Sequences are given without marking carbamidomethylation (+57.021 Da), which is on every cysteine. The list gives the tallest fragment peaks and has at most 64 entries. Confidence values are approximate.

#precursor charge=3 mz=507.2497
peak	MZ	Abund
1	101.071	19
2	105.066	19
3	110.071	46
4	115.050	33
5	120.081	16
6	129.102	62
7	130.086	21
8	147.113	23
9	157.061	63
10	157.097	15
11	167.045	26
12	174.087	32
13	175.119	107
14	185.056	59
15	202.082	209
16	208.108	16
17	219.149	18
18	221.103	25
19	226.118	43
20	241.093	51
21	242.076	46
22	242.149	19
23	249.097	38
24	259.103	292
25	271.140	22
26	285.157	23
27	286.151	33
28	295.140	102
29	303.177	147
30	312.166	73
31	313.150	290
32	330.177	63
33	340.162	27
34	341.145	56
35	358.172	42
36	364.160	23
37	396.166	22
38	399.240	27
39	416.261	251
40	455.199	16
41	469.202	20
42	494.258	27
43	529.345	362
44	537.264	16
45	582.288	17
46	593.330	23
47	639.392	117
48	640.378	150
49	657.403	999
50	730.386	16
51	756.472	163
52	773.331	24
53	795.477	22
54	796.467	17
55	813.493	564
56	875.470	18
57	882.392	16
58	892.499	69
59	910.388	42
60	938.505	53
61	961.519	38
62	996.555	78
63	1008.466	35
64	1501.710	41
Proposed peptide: QHFVYDHVFAEK
Reliability: fairly high, 90%
Runners-up: none
Formula: C72H98N18O19
Calculated mass: 1518.7256 Da
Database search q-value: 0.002
Fragment annotation: 129.102 -> y1-H2O | 110.071 -> Imm-H | 910.388 -> b7-NH3 | 249.097 -> b2-NH3 | 1008.466 -> y8 | 494.258 -> y4 | 773.331 -> b6-NH3 | 593.330 -> y5 | 147.113 -> y1 | 396.166 -> b3-NH3 | 130.086 -> y1-NH3 | 101.071 -> a1 | 120.081 -> Imm-F | 455.199 -> b7-H2O++ | 730.386 -> y6

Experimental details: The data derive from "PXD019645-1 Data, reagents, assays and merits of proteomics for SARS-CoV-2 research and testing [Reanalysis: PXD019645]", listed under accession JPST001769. Cleavage enzyme: trypsin. Instrument of acquisition: Orbitrap Fusion Lumos.